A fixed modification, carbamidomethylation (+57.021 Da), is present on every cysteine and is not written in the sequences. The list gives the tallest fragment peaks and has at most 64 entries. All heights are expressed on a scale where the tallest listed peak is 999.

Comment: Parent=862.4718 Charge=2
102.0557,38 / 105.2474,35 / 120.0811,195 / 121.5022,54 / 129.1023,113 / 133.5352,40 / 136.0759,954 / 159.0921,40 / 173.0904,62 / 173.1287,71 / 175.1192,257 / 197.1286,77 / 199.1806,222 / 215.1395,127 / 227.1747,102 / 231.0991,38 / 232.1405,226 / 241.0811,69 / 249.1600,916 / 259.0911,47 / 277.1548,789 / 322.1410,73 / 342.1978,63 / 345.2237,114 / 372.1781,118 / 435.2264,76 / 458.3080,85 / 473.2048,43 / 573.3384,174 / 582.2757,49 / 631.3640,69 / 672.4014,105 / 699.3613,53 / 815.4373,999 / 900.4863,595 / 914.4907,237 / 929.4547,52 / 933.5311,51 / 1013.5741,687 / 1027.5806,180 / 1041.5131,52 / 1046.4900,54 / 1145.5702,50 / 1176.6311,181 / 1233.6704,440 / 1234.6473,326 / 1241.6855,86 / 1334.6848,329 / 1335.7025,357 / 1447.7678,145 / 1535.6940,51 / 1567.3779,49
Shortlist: {"YILTGYINNVDIIGR": 0.99}
PTMs: none | Molecular formula: C79H126N20O23 | Monoisotopic mass: 1722.9305 Da | Matched intensity: 64% | Source protein: pyridoxal kinase (Tb06.5F5.240, D6XI07) | Neutral mass: 1722.929 Da | Order not shown by the fragments: Y1-I2
Peak annotations:
mz,ion
136.08,Imm-Y
175.12,y1
197.13,int. LT-H2O
199.18,int. IL-CO
215.14,int. LT
227.17,int. IL
232.14,y2
249.16,a2
277.15,b2
322.14,int. TGY
345.22,y3
435.23,int. LTGY
458.31,y4
573.34,y5
672.40,y6
900.49,y8
1013.57,y9
1176.63,y10
1233.67,y11
1334.68,y12
1447.77,y13

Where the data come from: Sampled organism(s): Trypanosoma brucei. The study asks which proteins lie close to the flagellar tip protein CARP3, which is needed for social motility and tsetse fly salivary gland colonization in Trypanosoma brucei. Recorded for this sample: material: cells; time: bloodstream form. For digestion, trypsin was used. Instrument: Q Exactive. The peak lists were processed by MaxQuant, which moves fragments of known charge to their 1+ m/z.